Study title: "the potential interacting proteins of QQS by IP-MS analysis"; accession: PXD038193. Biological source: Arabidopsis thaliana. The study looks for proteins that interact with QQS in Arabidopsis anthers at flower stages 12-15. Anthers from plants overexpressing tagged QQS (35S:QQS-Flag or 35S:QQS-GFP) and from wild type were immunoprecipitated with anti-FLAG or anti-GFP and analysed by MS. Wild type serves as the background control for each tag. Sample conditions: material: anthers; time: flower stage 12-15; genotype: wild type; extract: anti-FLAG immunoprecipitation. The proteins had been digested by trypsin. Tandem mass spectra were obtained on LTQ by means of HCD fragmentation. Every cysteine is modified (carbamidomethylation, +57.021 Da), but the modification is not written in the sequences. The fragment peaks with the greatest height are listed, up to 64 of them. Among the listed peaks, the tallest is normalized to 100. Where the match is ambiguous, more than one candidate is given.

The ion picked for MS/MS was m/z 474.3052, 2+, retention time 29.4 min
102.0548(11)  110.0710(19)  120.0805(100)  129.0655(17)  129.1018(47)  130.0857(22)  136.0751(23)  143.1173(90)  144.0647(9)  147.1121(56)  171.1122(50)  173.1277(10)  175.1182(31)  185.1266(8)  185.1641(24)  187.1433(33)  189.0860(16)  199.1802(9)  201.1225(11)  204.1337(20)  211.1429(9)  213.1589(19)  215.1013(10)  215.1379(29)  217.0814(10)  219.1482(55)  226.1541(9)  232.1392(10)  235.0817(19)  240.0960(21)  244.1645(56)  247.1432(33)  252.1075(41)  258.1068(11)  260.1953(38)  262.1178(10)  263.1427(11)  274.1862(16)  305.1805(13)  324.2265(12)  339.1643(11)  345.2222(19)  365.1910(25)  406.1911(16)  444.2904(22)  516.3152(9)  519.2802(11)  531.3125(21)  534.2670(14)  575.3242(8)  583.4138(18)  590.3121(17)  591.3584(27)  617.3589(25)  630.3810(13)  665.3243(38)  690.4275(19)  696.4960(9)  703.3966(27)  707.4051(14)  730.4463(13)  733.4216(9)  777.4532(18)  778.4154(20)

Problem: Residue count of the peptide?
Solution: The peptide is 8 residues long.

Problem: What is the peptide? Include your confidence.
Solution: NHIPLLLK
Probability correct: 95%

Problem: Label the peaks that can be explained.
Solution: y1 at 147.11; y2 at 260.20; y5 at 583.41; y6 at 696.50; b2 at 252.11; b3 at 365.19; b5 at 575.32; y1-H2O at 129.10; y1-NH3 at 130.09; b2-NH3 at 235.08; imm(H) at 110.07

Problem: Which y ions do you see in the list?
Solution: y1, y2, y5 and y6.

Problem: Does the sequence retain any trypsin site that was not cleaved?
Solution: There are none.

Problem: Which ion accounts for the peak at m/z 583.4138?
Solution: mz=583.4138; ion=y5; description=the last 5 residues (PLLLK), charge 1+